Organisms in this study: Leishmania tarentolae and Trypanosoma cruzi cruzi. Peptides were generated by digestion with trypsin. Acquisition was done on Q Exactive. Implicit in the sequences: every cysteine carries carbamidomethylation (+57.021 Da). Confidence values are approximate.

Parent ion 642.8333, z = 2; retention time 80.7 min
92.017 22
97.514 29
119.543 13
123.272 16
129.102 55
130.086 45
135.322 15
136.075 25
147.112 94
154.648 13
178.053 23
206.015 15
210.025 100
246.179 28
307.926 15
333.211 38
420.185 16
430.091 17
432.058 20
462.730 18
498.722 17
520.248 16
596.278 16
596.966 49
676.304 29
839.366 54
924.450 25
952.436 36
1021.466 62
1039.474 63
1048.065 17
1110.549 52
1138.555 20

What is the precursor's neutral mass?
1283.652 Da, the result of (m/z minus 1.00728) times 2.

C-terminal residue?
Lysine (K)

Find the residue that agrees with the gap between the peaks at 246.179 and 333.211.
The spacing comes out at 87.032. That corresponds to serine (S), residue mass 87.032.

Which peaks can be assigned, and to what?
147.112,y1
1039.474,b9
1021.466,b9-H2O
129.102,y1-H2O
839.366,b7
1110.549,a10
130.086,y1-NH3
333.211,y3
952.436,b8
676.304,b6
246.179,y2
136.075,immonium Y
924.450,a8
1138.555,b10
520.248,b9^2
420.185,b7^2

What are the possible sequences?
GGREFEYLSVK, probability 99%

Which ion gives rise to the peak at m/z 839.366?
Ion b7 is the peak at m/z 839.366: the first 7 residues (GGREFEY), charge 1+.

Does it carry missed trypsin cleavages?
1, located after R3.

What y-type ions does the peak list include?
y1, y2 and y3.

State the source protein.
Uncharacterized protein (C3747_255g28, A0A2V2VQB6, Trypanosoma cruzi), residues 95 to 105 (shared; other genes: 2).